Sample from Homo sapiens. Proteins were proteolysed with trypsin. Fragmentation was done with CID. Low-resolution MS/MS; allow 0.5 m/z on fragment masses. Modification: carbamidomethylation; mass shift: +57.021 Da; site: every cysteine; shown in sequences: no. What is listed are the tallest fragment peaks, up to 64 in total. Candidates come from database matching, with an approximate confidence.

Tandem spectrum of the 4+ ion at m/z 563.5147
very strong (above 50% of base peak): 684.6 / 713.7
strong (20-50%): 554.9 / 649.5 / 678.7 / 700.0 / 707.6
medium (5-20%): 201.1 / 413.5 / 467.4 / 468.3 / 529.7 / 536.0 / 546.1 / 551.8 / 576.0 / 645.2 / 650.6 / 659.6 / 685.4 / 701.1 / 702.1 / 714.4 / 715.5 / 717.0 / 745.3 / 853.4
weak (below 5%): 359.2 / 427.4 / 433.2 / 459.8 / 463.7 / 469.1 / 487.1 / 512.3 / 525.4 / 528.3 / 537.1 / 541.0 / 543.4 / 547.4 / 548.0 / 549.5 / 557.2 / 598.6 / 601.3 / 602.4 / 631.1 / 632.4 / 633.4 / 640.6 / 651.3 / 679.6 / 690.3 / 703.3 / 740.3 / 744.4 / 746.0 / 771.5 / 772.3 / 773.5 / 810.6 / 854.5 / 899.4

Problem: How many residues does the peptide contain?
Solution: 19 residues.

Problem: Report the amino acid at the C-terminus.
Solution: The residue is lysine (K).

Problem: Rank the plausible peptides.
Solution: ISCKGSGYTFTDYAMHWVK
How sure: confident, 99%

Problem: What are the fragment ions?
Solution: 201.1: b2, 546.1: b5, 576.0: y9^2, 649.5: y10^2, 659.6: b12^2, 684.6: y17^3, 690.3: b7, 700.0: y11^2 or y5, 707.6: y18-H2O^3 or y18-NH3^3, 713.7: y18^3